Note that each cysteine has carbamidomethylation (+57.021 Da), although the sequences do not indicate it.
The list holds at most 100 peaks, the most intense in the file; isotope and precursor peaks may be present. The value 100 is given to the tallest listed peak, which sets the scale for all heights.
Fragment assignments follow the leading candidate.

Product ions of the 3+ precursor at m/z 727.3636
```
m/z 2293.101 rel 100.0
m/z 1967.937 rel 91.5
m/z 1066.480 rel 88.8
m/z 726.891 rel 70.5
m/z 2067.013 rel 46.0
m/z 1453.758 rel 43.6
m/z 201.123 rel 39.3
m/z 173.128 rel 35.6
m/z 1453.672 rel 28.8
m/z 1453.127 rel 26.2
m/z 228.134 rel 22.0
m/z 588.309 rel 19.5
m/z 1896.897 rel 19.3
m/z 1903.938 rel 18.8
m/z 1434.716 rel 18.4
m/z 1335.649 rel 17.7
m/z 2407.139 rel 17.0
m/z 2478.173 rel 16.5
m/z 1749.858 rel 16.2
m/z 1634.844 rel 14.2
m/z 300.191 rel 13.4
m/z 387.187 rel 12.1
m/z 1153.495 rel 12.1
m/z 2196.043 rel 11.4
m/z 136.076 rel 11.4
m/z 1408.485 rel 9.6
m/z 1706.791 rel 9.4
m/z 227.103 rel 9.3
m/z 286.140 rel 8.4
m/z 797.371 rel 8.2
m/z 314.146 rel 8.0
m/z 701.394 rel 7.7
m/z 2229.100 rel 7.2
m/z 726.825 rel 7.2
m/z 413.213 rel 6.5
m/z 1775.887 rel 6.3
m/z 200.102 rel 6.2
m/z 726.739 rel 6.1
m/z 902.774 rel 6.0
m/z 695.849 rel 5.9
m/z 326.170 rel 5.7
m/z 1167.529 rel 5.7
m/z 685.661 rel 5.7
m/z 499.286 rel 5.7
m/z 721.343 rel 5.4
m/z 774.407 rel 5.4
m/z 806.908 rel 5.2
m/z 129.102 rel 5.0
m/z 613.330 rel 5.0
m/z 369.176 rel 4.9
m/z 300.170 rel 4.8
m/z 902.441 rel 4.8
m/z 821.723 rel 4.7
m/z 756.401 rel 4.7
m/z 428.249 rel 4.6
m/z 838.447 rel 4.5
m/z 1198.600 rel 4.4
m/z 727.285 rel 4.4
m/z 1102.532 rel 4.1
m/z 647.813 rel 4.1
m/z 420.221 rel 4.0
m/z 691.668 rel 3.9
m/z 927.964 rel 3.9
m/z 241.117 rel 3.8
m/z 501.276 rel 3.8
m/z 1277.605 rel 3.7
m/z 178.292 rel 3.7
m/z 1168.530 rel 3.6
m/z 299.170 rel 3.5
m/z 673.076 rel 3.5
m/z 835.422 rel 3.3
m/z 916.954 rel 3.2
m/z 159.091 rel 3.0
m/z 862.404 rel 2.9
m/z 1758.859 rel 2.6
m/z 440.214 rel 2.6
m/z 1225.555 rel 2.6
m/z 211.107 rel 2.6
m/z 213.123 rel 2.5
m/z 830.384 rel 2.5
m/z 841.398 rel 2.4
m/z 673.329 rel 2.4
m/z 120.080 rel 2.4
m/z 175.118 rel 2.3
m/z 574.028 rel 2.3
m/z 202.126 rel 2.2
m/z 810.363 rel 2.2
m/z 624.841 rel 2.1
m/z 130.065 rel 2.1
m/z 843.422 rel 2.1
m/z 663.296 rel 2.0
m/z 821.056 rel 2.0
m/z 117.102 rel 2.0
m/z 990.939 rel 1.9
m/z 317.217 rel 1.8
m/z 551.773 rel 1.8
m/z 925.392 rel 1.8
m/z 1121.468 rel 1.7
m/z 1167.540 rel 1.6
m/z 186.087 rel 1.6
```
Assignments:
- 175.118: y1
- 201.123: a2
- 202.126: a2 13C
- 211.107: b2-H2O
- 286.140: y5-NH3++
- 501.276: y4
- 588.309: y5
- 663.296: b12-NH3++
- 701.394: y6
- 721.343: prec-H2O+++
- 774.407: y13++
- 838.447: y7
- 1198.600: y10
- 1335.649: y11
- 1434.716: y12
- 1634.844: y14
- 1749.858: y15
- 1758.859: b16-H2O
Sequences that fit:
* EVAMDSIVHMTQHISPTQR, 90%
Modified residues: none | Calculated monoisotopic mass: 2179.0514 Da | Precursor error: +8.0 ppm | Bond coverage: 11 of 18 | Protein match: Acetyl-CoA carboxylase 1 (Acaca, Q5SWU9) | Measured neutral mass: 2179.069 Da | Cleavage: one end was not made by the enzyme | Order not fixed by the main ion series: E1-M4, M10-Q12, P16-Q18

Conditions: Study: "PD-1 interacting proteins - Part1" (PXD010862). Species sampled: Mus musculus. Sample conditions: material: CD4+ effector T cells; extract: Strep-Tactin affinity purification of PD-1 complexes. Digestion: trypsin. Acquisition instrument: Orbitrap Fusion Lumos. These are deconvoluted peaks, so an ion of higher charge, the precursor included, can appear at its 1+ m/z.